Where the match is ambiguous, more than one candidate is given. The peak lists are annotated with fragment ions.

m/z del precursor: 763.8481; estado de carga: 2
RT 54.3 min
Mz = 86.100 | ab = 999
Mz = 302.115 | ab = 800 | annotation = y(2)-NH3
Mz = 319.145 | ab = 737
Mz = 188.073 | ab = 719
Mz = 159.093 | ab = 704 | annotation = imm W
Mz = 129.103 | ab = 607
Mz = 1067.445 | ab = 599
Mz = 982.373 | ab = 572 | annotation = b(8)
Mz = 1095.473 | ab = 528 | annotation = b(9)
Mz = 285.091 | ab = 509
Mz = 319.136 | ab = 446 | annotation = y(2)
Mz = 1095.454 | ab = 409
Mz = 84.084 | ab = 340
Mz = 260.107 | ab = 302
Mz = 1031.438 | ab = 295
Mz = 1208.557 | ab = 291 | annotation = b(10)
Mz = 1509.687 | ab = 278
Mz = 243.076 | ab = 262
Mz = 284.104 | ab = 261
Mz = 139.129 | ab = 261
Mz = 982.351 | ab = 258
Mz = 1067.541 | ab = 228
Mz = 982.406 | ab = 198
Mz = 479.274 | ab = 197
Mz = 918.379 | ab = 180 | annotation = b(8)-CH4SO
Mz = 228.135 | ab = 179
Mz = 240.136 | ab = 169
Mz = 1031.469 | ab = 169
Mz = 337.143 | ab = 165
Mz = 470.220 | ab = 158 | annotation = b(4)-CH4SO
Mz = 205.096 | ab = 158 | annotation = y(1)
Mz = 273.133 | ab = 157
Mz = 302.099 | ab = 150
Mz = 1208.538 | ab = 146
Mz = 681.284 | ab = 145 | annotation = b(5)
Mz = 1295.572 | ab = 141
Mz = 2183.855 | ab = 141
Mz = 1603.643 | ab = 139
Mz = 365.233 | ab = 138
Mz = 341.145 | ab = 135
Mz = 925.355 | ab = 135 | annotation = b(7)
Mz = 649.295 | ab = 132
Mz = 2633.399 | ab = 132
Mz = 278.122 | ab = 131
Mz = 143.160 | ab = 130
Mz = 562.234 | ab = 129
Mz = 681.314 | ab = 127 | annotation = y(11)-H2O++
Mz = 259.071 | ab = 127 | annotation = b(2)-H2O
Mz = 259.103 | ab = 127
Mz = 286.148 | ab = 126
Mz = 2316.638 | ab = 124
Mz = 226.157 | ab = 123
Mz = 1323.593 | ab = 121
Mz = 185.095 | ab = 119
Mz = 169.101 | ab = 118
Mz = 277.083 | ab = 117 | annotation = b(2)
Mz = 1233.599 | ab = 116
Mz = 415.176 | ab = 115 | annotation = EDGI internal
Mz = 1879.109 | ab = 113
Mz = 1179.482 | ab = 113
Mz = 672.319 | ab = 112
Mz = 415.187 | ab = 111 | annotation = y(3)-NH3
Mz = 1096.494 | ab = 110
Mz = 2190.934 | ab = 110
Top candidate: M[Oxidation]EKEFEDGIINW [99%]
PTMs: oxidation on M1
Monoisotopic mass: 1525.6759 Da
Explained intensity: 29%
Cleavages seen: 7 of 11
Taxon: Homo sapiens
Neutral mass: 1525.682 Da

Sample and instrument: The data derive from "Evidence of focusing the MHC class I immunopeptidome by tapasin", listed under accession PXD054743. In terms of species, the sample is from Homo sapiens. Sample conditions: strain: LCL 721.220; material: B-lymphoblast cell line; genotype: HLA-B*44:02 with tapasin; extract: MHC class I immunoaffinity purified peptides, acid eluted; fraction: 8. The samples were not digested with a protease. Acquisition was done on TripleTOF 5600.